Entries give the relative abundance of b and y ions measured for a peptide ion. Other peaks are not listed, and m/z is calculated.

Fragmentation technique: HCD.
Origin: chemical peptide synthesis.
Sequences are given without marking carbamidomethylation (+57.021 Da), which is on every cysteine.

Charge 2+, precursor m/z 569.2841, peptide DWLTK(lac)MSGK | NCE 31
<pre>
147.11 15 [y1]
204.13 10 [y2]
291.17 29 [y3]
302.11 100 [b2]
415.20 6 [b3]
418.73 6 [y7++]
422.21 34 [y4]
424.20 3 [b6++]
496.23 2 [b8++]
516.25 3 [b4]
622.32 27 [y5]
723.37 95 [y6]
836.45 79 [y7]
</pre>

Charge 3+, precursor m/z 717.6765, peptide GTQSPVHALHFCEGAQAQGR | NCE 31
<pre>
159.08 45 [b2]
175.12 100 [y1]
232.14 20 [y2]
287.14 17 [b3]
344.18 31 [y7++]
360.20 16 [y3]
374.17 15 [b4]
431.24 32 [y4]
471.22 14 [b5]
514.77 6 [b10++]
559.29 2 [y5]
562.25 19 [y10++]
570.29 5 [b6]
588.30 52 [b11++]
630.78 25 [y11++]
668.32 4 [b12++]
687.35 36 [y7]
707.35 9 [b7]
732.84 23 [b13++]
778.38 8 [b8]
791.37 36 [y14++]
816.40 30 [y8]
889.43 87 [y16++]
896.42 3 [b17++]
932.95 59 [y17++]
976.43 24 [y9]
1028.53 17 [b10]
1123.49 29 [y10]
1260.55 8 [y11]
1444.68 4 [y13]
</pre>

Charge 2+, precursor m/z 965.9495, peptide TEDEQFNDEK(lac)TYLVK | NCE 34
<pre>
147.11 72 [y1]
231.10 92 [b2]
246.18 61 [y2]
346.12 100 [b3]
359.27 39 [y3]
475.17 28 [b4]
522.33 70 [y4]
603.23 15 [b5]
623.38 64 [y5]
823.49 35 [y6]
952.53 29 [y7]
1067.56 40 [y8]
1181.60 76 [y9]
1328.67 84 [y10]
1456.73 12 [y11]
</pre>

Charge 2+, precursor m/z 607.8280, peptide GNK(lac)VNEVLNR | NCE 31
<pre>
172.07 11 [b2]
175.12 18 [y1]
289.16 17 [y2]
293.15 1 [b5++]
372.19 82 [b3]
402.25 25 [y3]
422.24 1 [y7++]
471.26 3 [b4]
501.31 18 [y4]
522.30 7 [y8++]
579.32 2 [y9++]
630.36 16 [y5]
714.34 1 [b6]
744.40 100 [y6]
813.41 1 [b7]
843.47 60 [y7]
926.49 1 [b8]
1043.58 11 [y8]
</pre>

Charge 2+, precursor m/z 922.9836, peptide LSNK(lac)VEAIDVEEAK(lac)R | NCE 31
<pre>
175.12 20 [y1]
201.12 7 [b2]
315.17 34 [b3]
375.24 6 [y2]
446.27 11 [y3]
459.73 1 [y7++]
515.28 39 [b4]
575.31 13 [y4]
614.35 18 [b5]
616.31 1 [y10++]
700.35 1 [b12++]
704.36 21 [y5]
743.39 4 [b6]
765.90 1 [y12++]
803.43 25 [y6]
814.43 7 [b7]
822.93 1 [y13++]
918.45 58 [y7]
927.51 2 [b8]
1031.54 36 [y8]
1042.54 1 [b9]
1102.57 45 [y9]
1141.61 1 [b10]
1231.62 100 [y10]
1330.68 43 [y11]
1530.80 4 [y12]
1644.84 1 [y13]
</pre>

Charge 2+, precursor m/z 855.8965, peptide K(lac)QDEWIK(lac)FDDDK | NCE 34
<pre>
147.11 37 [y1]
262.14 37 [y2]
329.18 52 [b2]
377.17 26 [y3]
444.21 38 [b3]
492.19 45 [y4]
573.25 16 [b4]
639.26 82 [y5]
759.33 5 [b5]
839.38 100 [y6]
872.41 6 [b6]
952.46 37 [y7]
1138.54 31 [y8]
1267.58 12 [y9]
1382.61 44 [y10]
1510.67 6 [y11]
</pre>

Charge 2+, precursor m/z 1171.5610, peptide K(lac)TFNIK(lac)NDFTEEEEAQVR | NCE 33
<pre>
175.12 74 [y1]
302.17 37 [b2]
402.25 29 [y3]
563.28 45 [b4]
602.33 45 [y5]
860.41 28 [y7]
1090.50 42 [y9]
1237.57 73 [y10]
1352.60 60 [y11]
1466.64 100 [y12]
1666.76 90 [y13]
</pre>

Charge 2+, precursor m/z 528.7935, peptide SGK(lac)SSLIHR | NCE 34
<pre>
145.06 4 [b2]
175.12 22 [y1]
312.18 23 [y2]
345.18 41 [b3]
356.71 1 [y6++]
425.26 16 [y3]
432.21 5 [b4]
456.77 15 [y7++]
485.28 9 [y8++]
519.24 1 [b5]
538.35 12 [y4]
625.38 34 [y5]
632.32 2 [b6]
712.41 100 [y6]
745.41 1 [b7]
882.47 2 [b8]
912.53 8 [y7]
969.55 2 [y8]
</pre>

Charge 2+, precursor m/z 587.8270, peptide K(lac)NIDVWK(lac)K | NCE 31
<pre>
147.11 100 [y1]
315.17 84 [b2]
347.23 78 [y2]
428.25 23 [b3]
514.77 9 [b7++]
533.31 50 [y3]
543.28 47 [b4]
632.38 46 [y4]
642.35 12 [b5]
747.40 62 [y5]
828.43 9 [b6]
860.49 56 [y6]
974.53 17 [y7]
1028.54 1 [b7]
</pre>

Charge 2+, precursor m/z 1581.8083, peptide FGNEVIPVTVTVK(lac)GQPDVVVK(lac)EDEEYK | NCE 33
<pre>
310.18 18 [y2]
319.14 42 [b3]
448.18 70 [b4]
547.25 83 [b5]
660.34 31 [b6]
812.33 22 [y6]
1012.45 67 [y7]
1111.52 67 [y8]
1210.58 41 [y9]
1309.65 33 [y10]
1521.73 100 [y12]
1706.81 47 [y14]
1906.93 23 [y15]
</pre>

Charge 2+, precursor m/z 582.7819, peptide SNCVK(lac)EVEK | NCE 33
<pre>
147.11 85 [y1]
202.08 52 [b2]
276.16 27 [y2]
375.22 29 [y3]
504.27 36 [y4]
704.38 100 [y5]
803.45 60 [y6]
889.41 17 [b7]
</pre>

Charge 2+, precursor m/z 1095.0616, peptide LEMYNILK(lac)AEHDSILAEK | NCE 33
<pre>
147.11 26 [y1]
243.13 100 [b2]
276.16 21 [y2]
347.19 34 [y3]
374.17 38 [b3]
460.28 35 [y4]
537.24 7 [b4]
573.36 7 [y5]
651.28 24 [b5]
660.39 20 [y6]
713.38 6 [y12++]
764.36 21 [b6]
765.37 9 [b12++]
769.92 4 [y13++]
775.42 22 [y7]
826.95 6 [y14++]
877.45 3 [b7]
908.48 9 [y15++]
912.48 26 [y8]
974.00 5 [y16++]
1038.52 7 [y17++]
1041.52 29 [y9]
1077.56 12 [b8]
1112.56 55 [y10]
1312.67 58 [y11]
1425.76 49 [y12]
1529.73 5 [b12]
1538.84 16 [y13]
1616.76 5 [b13]
1652.89 13 [y14]
1729.85 4 [b14]
</pre>

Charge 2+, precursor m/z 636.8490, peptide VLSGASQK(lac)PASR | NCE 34
<pre>
175.12 19 [y1]
213.16 23 [b2]
262.15 3 [y2]
300.19 4 [b3]
333.19 2 [y3]
357.21 1 [b4]
423.23 2 [y7++]
428.25 4 [b5]
430.24 63 [y4]
530.77 2 [y10++]
630.36 24 [y5]
758.42 16 [y6]
845.45 44 [y7]
916.48 10 [y8]
973.51 24 [y9]
1060.54 100 [y10]
1173.62 4 [y11]
</pre>